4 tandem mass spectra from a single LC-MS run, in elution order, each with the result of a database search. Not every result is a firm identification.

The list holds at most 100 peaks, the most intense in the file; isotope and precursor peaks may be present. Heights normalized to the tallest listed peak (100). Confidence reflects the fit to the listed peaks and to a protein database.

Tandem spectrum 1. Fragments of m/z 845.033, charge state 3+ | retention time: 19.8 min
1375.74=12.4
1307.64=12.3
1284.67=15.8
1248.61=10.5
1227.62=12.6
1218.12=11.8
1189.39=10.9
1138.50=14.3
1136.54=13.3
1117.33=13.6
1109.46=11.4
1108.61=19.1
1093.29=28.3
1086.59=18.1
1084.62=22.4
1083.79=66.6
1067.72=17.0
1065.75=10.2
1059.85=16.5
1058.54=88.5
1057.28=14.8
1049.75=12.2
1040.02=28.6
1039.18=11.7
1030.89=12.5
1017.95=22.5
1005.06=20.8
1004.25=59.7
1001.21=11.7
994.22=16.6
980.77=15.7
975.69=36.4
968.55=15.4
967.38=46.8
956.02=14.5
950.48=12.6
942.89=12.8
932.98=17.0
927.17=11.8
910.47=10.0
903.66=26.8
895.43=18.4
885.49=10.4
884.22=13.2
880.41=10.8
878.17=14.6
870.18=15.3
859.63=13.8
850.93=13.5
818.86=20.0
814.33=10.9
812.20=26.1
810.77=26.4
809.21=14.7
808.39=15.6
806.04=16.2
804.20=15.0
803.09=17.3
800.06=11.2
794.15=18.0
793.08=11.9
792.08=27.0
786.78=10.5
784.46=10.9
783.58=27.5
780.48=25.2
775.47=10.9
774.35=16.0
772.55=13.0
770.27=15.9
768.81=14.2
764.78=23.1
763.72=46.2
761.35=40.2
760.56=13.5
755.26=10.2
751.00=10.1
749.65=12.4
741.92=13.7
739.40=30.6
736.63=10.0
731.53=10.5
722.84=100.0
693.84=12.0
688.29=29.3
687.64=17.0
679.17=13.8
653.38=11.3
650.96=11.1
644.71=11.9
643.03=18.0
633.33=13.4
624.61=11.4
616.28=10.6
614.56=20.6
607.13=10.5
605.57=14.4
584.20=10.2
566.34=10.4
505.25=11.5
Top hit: GRHGSGSGQSSSYGPYGSGSGWSSSR isolated at M+1 (prob. 45%)
Matched peaks:
910.47: y9
967.38: y10
1227.62: y12
1284.67: y13
643.03: y13²⁺
1248.61: b13
653.38: b14²⁺
783.58: b16²⁺
956.02: b21²⁺
968.55: y10 iso1

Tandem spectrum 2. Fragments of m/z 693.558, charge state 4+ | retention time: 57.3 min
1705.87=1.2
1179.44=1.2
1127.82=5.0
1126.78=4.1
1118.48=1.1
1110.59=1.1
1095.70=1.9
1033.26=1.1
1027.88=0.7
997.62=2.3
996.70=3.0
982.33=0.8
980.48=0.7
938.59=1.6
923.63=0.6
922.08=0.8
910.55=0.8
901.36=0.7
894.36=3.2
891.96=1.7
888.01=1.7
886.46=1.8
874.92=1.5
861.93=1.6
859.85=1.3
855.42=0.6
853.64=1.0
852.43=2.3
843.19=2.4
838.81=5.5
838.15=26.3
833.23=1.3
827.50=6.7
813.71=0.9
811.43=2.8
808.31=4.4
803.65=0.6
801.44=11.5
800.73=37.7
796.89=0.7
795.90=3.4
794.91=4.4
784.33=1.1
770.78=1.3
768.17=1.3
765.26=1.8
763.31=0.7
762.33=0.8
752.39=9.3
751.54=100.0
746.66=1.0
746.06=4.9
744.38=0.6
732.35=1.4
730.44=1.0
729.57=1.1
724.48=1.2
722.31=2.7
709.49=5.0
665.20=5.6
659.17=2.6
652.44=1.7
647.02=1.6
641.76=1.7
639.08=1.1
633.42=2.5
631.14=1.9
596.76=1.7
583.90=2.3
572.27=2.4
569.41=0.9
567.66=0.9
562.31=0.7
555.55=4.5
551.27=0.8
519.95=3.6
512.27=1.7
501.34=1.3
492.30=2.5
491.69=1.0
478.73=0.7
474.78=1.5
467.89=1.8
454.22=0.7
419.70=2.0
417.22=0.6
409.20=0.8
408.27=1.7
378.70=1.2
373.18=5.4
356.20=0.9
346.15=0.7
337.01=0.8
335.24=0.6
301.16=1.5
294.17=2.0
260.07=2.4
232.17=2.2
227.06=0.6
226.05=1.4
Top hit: C(cam)VLFPYGGC(cam)QGN(deam)GNKFYSEKEC(cam)R (prob. 70%) or C(cam)VLFPYGGC(cam)Q(deam)GNGNKFYSEKEC(cam)R (prob. 15%) or C(cam)VLFPYGGC(cam)QGNGN(deam)KFYSEKEC(cam)R (prob. 5%)
Matched peaks (best match):
808.31: y6
709.49: y11²⁺
996.70: y17²⁺
1126.78: y19²⁺
751.54: y19³⁺
800.73: y20³⁺
838.15: y21³⁺
260.07: b2
373.18: b3
894.36: b8
827.50: b15²⁺
232.17: a2
492.30: a4

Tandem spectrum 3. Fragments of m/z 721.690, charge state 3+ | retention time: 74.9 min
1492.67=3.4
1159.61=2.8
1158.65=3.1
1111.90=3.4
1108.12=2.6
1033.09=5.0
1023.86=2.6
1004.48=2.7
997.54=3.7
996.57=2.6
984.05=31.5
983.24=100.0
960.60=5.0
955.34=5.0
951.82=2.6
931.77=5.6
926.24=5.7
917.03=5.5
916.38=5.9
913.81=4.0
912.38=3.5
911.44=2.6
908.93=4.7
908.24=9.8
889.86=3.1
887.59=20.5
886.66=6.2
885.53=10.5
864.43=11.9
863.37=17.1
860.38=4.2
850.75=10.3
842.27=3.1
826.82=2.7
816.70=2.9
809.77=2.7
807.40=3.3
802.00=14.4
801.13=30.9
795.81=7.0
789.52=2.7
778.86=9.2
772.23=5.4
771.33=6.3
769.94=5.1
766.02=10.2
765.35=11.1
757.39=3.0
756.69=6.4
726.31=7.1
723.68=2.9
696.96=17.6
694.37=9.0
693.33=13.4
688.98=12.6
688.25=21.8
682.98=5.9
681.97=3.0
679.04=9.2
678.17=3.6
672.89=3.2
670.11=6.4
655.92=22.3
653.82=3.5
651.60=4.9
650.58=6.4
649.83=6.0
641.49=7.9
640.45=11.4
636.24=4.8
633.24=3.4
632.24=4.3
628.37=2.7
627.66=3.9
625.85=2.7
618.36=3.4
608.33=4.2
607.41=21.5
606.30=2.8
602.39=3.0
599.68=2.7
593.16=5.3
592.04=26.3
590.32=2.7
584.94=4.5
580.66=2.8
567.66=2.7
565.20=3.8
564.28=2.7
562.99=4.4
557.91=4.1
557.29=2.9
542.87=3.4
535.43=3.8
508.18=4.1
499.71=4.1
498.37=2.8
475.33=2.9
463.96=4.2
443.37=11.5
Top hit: VVGGC(triox)VAHPHSWPWQVSLR (prob. 90%)
Modifications: trioxidation on C5
Matched peaks:
602.39: y5
885.53: y7
443.37: y7²⁺
1158.65: y9
696.96: y11²⁺
765.35: y12²⁺
801.13: y13²⁺
850.75: y14²⁺
983.24: y17²⁺
655.92: y17³⁺
886.66: y7 iso1
1159.61: y9 iso1

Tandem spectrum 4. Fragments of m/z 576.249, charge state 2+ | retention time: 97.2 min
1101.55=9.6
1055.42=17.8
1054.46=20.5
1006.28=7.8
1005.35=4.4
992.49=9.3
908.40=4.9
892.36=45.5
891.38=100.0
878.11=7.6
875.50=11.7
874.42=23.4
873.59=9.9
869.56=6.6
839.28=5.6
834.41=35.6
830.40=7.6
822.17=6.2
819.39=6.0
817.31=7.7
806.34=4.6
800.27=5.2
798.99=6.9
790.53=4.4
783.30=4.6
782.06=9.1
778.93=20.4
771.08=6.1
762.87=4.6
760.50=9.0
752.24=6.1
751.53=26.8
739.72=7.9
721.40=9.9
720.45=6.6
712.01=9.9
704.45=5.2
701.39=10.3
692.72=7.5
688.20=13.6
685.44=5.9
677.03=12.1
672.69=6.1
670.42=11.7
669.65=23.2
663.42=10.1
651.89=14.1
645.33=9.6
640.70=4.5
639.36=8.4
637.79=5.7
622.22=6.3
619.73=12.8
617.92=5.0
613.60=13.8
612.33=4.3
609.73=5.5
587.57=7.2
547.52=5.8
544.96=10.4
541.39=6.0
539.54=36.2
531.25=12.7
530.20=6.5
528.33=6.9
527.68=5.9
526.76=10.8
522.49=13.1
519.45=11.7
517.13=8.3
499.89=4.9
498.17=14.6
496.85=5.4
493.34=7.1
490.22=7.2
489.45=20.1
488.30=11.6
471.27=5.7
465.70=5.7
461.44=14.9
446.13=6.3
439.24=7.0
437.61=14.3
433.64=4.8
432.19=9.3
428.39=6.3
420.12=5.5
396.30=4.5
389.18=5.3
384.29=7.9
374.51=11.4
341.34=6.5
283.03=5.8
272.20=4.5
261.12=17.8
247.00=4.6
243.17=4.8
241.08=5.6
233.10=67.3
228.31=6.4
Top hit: PYGGC(cam)QGNGNK (prob. 99%)
Modifications: carbamidomethylation on C5 | Cleavage: one end was not made by the enzyme
Matched peaks:
432.19: y4
834.41: y8
891.38: y9
1054.46: y10
663.42: b6
720.45: b7
1005.35: b10
471.27: y5-H2O
517.13: b5-H2O
645.33: b6-H2O
233.10: a2
806.34: a8
261.12: b2 or y2
874.42: y9-NH3 or b9-NH3
892.36: y9 iso1

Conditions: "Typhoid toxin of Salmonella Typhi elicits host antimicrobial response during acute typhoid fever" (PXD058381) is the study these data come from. Organism of origin: Homo sapiens. Conditions of this sample: material: blood plasma, immunodepleted of 14 abundant proteins. Cleavage enzyme: trypsin. Recorded with CID fragmentation (instrument: LTQ Orbitrap Elite). The fragment scans are low resolution (about ±0.5 m/z).